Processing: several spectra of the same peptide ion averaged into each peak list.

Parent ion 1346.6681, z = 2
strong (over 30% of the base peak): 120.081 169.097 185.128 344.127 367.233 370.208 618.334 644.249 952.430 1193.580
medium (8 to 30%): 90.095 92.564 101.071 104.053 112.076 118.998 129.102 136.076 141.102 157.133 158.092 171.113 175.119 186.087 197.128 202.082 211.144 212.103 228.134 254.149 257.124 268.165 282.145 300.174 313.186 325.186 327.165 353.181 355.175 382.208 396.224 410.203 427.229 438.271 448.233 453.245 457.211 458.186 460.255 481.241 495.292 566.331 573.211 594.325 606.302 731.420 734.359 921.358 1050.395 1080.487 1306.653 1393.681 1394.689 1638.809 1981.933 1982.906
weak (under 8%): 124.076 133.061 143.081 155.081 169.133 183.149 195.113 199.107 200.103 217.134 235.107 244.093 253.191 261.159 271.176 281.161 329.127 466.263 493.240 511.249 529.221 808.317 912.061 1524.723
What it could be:
- ALNALGATPMDLMSILQSMQSAGCLR	probable, 90%
Modifications: none
Calculated monoisotopic mass: 2691.3216 Da
Matched intensity: 34%
Protein's organism: Escherichia coli
Interpreted peaks: 101.071 Imm-Q; 104.053 Imm-M; 157.133 a(2); 158.092 y(1)-NH3; 175.119 y(1); 185.128 b(2); 271.176 a(3); 281.161 b(3)-H2O; 282.145 b(3)-NH3; 313.186 int. ALGA; 327.165 int. GATP; 344.127 int. PMD; 353.181 b(4)-NH3; 370.208 b(4); 448.233 y(4); 457.211 int. PMDL; 466.263 b(5)-NH3; 594.325 b(7)-NH3; 606.302 y(6); 734.359 y(7); 952.430 y(9); 1080.487 y(10); 1193.580 y(11); 1306.653 y(12); 1393.681 y(13); 1524.723 y(14)

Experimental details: Taxon: Escherichia coli. Fragmentation type: HCD.